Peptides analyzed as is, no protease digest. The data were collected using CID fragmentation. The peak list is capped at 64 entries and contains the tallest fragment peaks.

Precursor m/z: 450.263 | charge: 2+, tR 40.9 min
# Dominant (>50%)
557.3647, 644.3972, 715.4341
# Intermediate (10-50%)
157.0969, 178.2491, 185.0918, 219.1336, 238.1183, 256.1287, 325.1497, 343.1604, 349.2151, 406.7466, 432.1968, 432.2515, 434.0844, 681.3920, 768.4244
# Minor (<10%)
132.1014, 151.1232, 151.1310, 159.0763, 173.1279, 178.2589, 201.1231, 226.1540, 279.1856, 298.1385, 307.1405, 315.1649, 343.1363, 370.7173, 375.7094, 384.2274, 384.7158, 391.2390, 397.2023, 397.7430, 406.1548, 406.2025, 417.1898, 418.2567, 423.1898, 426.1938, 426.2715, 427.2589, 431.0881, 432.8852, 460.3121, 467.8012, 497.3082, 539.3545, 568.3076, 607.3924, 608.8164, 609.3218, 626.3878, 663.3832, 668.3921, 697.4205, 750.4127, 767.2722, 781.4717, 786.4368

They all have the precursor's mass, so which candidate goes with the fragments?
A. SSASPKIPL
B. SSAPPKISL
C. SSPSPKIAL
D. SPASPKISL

D. Matching b and y ions: 4 for A, 11 for B, 4 for C and 15 for D.

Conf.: very strong, 99%
Ion assignments: y1 at 132.1014; a2 at 157.0969; int(AS) at 159.0763; b2 at 185.0918; y2-18 at 201.1231; y2 at 219.1336; int(PK) at 226.1540; b3-18 at 238.1183; b3 at 256.1287; y5(2+) at 279.1856; a4 at 315.1649; b4-18 at 325.1497; b4 at 343.1604; y7-18(2+) at 349.2151; b8-18(2+) at 375.7094; b8(2+) at 384.7158; y8-18(2+) at 397.7430; y8(2+) at 406.7466; int(SPKI) at 426.2715; y4 at 460.3121; y5-18 at 539.3545; y5 at 557.3647; b6 at 568.3076; y6-18 at 626.3878; y6 at 644.3972; b7-18 at 663.3832; b7 at 681.3920; y7-18 at 697.4205; y7 at 715.4341; b8-18 at 750.4127; b8 at 768.4244